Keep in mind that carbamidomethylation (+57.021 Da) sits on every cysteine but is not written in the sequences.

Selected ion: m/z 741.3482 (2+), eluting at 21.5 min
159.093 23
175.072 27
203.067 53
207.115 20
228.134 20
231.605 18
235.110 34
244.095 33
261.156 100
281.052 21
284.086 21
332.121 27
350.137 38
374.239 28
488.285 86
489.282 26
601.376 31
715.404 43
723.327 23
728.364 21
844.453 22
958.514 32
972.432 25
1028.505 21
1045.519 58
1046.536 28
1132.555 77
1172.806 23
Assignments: 261.16 y(2) +NK; 374.24 y(3) +I; 488.29 y(4) +N; 601.38 y(5) +I; 715.40 y(6) +N; 844.45 y(7) +E; 958.51 y(8) +N; 1045.52 y(9) +S; 1132.56 y(10) +S; 203.07 b(2) +SD; 350.14 b(3) +F; 1028.51 y(9)-NH3; 332.12 b(3)-H2O; 175.07 a(2); 207.12 internal FS-CO; 228.13 internal NI; 235.11 internal FS; 244.10 internal NE
Shortlist: {"SDFSSNENININK": "99%"}
Elemental formula: C61H96N18O25 | Theoretical neutral mass: 1480.6794 Da | Explained intensity: 76% | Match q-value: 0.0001 | Order not shown by the fragments: S1-D2, N12-K13

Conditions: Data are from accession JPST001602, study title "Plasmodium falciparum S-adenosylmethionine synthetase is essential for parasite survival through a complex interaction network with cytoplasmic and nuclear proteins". Sample conditions: organism: Plasmodium falciparum; strain: NF54; extract: streptavidin pull-down of biotinylated proteins; method: nanoLC-MS/MS Orbitrap Exploris 480 DDA positive mode. Digestion enzyme: trypsin. Fragmentation was carried out by HCD.